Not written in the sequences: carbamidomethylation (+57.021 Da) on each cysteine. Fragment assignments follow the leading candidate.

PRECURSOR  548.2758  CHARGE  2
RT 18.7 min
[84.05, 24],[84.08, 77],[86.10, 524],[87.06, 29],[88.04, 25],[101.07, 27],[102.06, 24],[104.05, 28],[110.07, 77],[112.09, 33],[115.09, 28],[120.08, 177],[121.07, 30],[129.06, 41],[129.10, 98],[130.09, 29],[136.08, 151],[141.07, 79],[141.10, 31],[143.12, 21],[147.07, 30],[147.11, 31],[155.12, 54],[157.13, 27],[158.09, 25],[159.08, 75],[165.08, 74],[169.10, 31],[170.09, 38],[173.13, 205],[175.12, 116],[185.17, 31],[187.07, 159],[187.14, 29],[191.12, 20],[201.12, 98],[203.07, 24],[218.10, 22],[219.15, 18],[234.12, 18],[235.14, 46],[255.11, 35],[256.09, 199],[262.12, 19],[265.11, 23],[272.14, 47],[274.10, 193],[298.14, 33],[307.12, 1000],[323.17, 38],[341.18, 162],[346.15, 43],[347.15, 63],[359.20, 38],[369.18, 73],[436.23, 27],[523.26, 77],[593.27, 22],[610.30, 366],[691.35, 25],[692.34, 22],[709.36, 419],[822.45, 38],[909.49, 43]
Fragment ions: 175.12 is y1; 436.23 is y3; 523.26 is y4; 610.30 is y5; 709.36 is y6; 822.45 is y7; 909.49 is y8; 187.07 is b2; 274.10 is b3; 158.09 is y1-NH3; 272.14 is y2-NH3; 593.27 is y5-NH3; 691.35 is y6-H2O; 692.34 is y6-NH3; 256.09 is b3-H2O; 369.18 is b4-H2O; 159.08 is a2; 173.13 is internal SI-CO; 201.12 is internal SI; 203.07 is internal DS; 234.12 is internal FN-CO; 262.12 is internal FN; 86.10 is imm. L/I; 87.06 is imm. N; 88.04 is imm. D; 112.09 is imm. R-NH3; 120.08 is imm. F
Candidate sequences: {"ADSIVSSFNR": "high, 99%"}
Modifications: none; Theoretical neutral mass: 1094.5356 Da; Precursor error: +1.3 ppm; Backbone bonds with an ion: 7 of 9; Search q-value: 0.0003; Protein: Aconitate hydratase A (acnA, A0A0K2G845); Taxon: Nitrospira moscoviensis; Precursor neutral mass: 1094.537 Da; Order not fixed by the main ion series: A1-D2, F8-N9

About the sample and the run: organism=Nitrospira moscoviensis. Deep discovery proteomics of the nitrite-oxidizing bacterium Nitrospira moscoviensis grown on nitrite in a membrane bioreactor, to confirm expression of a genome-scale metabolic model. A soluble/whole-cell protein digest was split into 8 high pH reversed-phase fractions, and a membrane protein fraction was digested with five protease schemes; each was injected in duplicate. Recorded for this sample: strain: M-1; genome: NZ_CP011801.1; material: cells; medium: NOB mineral salts medium with nitrite; setting: membrane bioreactor, steady state; extract: membrane protein fraction (DDM solubilised). Enzymatic digestion was performed using trypsin. The mass spectrometer used for acquisition was Q Exactive.